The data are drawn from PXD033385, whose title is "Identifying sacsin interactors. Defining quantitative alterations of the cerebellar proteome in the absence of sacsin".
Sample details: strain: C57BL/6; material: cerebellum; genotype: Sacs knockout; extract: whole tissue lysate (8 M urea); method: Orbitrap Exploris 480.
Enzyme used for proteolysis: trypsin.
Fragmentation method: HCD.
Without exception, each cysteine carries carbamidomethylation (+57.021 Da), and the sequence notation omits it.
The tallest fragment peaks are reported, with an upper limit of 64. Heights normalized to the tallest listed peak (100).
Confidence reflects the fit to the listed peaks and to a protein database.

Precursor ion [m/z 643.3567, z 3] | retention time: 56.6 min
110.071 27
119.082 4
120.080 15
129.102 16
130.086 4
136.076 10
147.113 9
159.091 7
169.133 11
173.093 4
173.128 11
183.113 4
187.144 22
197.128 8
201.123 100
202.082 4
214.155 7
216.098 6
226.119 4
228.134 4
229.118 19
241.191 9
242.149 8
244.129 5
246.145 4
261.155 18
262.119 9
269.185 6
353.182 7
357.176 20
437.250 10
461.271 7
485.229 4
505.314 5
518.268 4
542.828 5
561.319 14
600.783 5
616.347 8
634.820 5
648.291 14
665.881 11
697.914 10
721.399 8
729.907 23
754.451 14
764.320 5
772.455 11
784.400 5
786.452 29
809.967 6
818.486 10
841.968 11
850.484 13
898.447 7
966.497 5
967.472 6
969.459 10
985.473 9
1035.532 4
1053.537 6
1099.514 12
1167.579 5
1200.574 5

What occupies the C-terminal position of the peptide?
K = lysine.

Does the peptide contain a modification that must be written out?
Yes. What should be reported: oxidation on M7.

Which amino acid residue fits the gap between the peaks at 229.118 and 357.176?
The match is glutamine (Q): gap 128.058, residue mass 128.059.

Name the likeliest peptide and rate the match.
1. DIQIQVM(+15.99)GRVPTISINK (99%)

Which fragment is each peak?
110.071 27 unknown
119.082 4 unknown
120.080 15 unknown
129.102 16 y1-H2O
130.086 4 y1-NH3
136.076 10 unknown
147.113 9 y1
159.091 7 unknown
169.133 11 int(VP-CO)
173.093 4 unknown
173.128 11 unknown
183.113 4 unknown
187.144 22 unknown
197.128 8 int(VP)
201.123 100 a2
202.082 4 unknown
214.155 7 int(IQ-CO)
216.098 6 unknown
226.119 4 unknown
228.134 4 int(QV)
229.118 19 b2
241.191 9 unknown
242.149 8 int(IQ)
244.129 5 y2-NH3
246.145 4 unknown
261.155 18 y2
262.119 9 unknown
269.185 6 unknown
353.182 7 unknown
357.176 20 b3
437.250 10 unknown
461.271 7 y4
485.229 4 unknown
505.314 5 y9-H2O^2+
518.268 4 unknown
542.828 5 y10^2+
561.319 14 unknown
600.783 5 unknown
616.347 8 y11^2+
634.820 5 unknown
648.291 14 unknown
665.881 11 y12^2+
697.914 10 unknown
721.399 8 y13-NH3^2+
729.907 23 y13^2+
754.451 14 y7-H2O
764.320 5 unknown
772.455 11 y7
784.400 5 unknown
786.452 29 y14^2+
809.967 6 unknown
818.486 10 unknown
841.968 11 y15-NH3^2+
850.484 13 y15^2+
898.447 7 unknown
966.497 5 unknown
967.472 6 unknown
969.459 10 unknown
985.473 9 unknown
1035.532 4 unknown
1053.537 6 unknown
1099.514 12 unknown
1167.579 5 unknown
1200.574 5 unknown

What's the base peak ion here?
Peak at m/z 201.123, assigned a2: the first 2 residues (DI), charge 1+, minus CO.

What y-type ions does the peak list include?
y1, y2, y4, y7, y10, y11, y12, y13, y14 and y15.